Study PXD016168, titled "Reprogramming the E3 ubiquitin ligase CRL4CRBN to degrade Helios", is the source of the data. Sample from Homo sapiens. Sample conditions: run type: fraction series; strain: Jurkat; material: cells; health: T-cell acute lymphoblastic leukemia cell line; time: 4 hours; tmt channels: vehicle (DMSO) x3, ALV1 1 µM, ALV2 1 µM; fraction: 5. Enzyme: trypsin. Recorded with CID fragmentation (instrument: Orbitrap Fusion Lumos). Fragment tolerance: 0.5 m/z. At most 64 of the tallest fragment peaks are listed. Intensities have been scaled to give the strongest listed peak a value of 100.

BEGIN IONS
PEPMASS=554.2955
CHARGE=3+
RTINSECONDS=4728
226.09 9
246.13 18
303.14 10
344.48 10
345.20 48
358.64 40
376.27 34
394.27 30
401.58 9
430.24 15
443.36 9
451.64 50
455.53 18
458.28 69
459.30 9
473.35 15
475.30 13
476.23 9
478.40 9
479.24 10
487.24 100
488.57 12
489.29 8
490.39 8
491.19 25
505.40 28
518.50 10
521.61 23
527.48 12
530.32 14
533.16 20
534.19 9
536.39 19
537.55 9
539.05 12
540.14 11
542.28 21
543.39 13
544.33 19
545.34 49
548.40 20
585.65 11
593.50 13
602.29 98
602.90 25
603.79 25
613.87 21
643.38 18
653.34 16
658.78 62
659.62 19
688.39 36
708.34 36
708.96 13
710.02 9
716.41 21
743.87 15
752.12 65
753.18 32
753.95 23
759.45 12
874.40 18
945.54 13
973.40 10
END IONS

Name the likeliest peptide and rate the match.
#1 [+229.1629]-NM[+15.9949]PQADAMVLVAR: 99%

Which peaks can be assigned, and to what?
y(2) +AR: 246.13
y(3) +V: 345.20
y(4) +L: 458.28
y(6) +MV: 688.39
y(7) +A: 759.45
y(8) +D: 874.40
y(9) +A: 945.54
y(9)++: 473.35
b(2) +[+229.1629]-NM[+15.9949]: 491.19
b(4) +PQ: 716.41
b(6)++ +AD: 451.64
b(7) +A: 973.40
b(7)++: 487.24
b(9)++ +MV: 602.29
b(10)++ +L: 658.78
b(11)++ +V: 708.34
b(12)++ +A: 743.87
b(7)-H2O++: 478.40
precursor-H2O+++: 548.40
y(4) isotope: 459.30

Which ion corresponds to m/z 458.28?
That's y(4) at m/z 458.28, in other words the last 4 residues (LVAR), charge 1+.